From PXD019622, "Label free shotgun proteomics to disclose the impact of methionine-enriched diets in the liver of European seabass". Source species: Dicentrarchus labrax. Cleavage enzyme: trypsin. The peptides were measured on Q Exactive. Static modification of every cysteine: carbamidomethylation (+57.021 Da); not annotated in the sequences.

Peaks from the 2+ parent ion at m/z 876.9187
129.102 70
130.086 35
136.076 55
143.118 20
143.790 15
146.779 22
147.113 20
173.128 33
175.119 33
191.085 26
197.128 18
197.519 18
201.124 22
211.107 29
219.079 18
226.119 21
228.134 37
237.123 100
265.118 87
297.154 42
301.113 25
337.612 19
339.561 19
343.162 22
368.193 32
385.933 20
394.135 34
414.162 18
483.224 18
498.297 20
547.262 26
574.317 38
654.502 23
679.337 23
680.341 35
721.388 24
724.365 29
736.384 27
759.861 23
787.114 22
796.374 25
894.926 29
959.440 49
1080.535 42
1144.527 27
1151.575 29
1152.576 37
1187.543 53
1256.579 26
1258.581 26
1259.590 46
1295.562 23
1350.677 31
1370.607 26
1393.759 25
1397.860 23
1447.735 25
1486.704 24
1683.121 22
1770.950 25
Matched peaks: 129.102 [y1-H2O], 130.086 [y1-NH3], 147.113 [y1], 191.085 [a2], 201.124 [y2-NH3], 219.079 [b2], 574.317 [y5], 721.388 [y6], 724.365 [y13^2+], 1080.535 [y9], 1151.575 [y10], 1152.576 [y10 iso1], 1350.677 [y12], 1447.735 [y13]
Match: SMSPAQADLMFLENAK
Assignment confidence: 85%
Next best: SMSPAQADMLFLENAK - 5%
Calculated monoisotopic mass: 1751.8222 Da | Neutral mass: 1751.823 Da | Order not shown by the fragments: S1-M2, A5-Q6, D8-M10, L12-A15